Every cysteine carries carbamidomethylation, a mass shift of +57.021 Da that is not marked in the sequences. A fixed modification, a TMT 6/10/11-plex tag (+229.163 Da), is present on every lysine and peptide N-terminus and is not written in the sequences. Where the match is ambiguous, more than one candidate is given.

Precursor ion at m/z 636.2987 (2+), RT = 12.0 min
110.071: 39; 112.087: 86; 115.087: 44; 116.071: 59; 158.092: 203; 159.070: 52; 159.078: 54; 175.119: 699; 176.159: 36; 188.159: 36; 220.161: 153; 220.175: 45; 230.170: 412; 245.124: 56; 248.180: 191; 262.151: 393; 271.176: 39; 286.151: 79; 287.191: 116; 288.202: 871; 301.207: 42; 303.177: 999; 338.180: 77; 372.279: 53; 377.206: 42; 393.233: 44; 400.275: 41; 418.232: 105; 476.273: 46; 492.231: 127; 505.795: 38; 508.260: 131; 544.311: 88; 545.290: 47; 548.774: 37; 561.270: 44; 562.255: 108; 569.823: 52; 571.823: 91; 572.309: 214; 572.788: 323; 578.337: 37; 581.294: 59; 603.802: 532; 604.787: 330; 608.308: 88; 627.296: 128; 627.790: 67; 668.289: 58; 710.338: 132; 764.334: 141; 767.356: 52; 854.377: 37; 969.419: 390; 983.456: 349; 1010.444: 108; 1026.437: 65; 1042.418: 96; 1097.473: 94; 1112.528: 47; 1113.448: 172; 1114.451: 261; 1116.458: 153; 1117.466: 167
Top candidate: GMYESGDGAR
Reliability: near certain
Calculated monoisotopic mass: 1270.5815 Da | Cleavages seen: 7 of 9 | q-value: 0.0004 | Protein match: Acetyl-coenzyme A synthetase (acs, A0ABX6NI47) | Position in protein: 504-513 | Observed mass: 1270.583 Da
Peak identities:
303.177: y3
175.119: y1
230.170: intact tag
969.419: b7
158.092: y1-17
710.338: b4
627.296: p-18(2+)
287.191: b1
562.255: y6
418.232: b2
1097.473: b9
112.087: imm R-17
286.151: y3-17
627.790: p-17(2+)
1026.437: b8
581.294: b3

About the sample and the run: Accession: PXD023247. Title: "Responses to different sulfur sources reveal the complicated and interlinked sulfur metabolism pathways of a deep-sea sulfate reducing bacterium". Sample source (organism): Oceanidesulfovibrio marinus. Experimental condition: run type: fraction series; strain: CS1; material: cells. Protease: trypsin. For these measurements the instrument was Q Exactive Plus and fragmentation was done by HCD.